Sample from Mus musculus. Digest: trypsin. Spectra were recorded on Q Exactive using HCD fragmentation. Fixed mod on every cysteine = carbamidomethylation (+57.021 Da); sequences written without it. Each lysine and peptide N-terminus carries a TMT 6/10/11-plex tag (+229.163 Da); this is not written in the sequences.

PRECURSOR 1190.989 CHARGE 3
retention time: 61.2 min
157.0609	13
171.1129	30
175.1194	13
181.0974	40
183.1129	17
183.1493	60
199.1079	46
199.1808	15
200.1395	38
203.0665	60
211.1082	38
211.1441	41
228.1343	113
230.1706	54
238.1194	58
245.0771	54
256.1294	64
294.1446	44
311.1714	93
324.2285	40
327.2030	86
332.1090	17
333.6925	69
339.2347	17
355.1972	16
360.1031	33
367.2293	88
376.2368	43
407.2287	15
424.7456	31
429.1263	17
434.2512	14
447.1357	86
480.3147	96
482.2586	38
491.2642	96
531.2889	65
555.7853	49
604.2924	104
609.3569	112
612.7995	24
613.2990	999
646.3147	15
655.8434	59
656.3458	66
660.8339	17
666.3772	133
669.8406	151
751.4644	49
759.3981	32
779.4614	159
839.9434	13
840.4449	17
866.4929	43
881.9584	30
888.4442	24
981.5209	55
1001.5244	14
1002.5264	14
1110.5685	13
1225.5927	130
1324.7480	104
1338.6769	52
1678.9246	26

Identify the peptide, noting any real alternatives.
HLEGISDEDIINITLPTGVPILLELDENLR [99%]

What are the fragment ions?
171.1129 is GI internal; 175.1194 is y1; 181.0974 is PT-H2O internal; 183.1493 is LP-CO internal; 199.1079 is PT internal; 200.1395 is IN-CO internal; 203.0665 is SD internal; 211.1441 is LP internal; 228.1343 is IN internal; 230.1706 is cleaved tag; 238.1194 is PTG-H2O internal; 245.0771 is DE internal; 256.1294 is PTG internal; 324.2285 is PIL internal; 332.1090 is SDE internal; 333.6925 is b4++; 339.2347 is a1; 355.1972 is PTGV internal; 360.1031 is DED internal; 367.2293 is b1; 424.7456 is b6-H2O++; 447.1357 is SDED internal; 480.3147 is b2; 482.2586 is b7-H2O++; 491.2642 is b7++; 531.2889 is y4; 555.7853 is b8++; 604.2924 is b9-H2O++; 609.3569 is b3; 613.2990 is b9++; 646.3147 is y5; 660.8339 is b10-H2O++; 666.3772 is b4; 669.8406 is b10++; 751.4644 is a5; 759.3981 is y6; 779.4614 is b5; 839.9434 is b13++; 840.4449 is b13++ 13C; 866.4929 is b6; 881.9584 is b14-NH3++; 888.4442 is y7; 981.5209 is b7; 1001.5244 is y8; 1002.5264 is y8 13C; 1110.5685 is b8; 1225.5927 is b9; 1324.7480 is y11; 1338.6769 is b10; 1678.9246 is y15

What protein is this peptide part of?
Bisphosphoglycerate mutase (Bpgm, P15327), residues 198 to 227.

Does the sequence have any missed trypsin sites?
None present.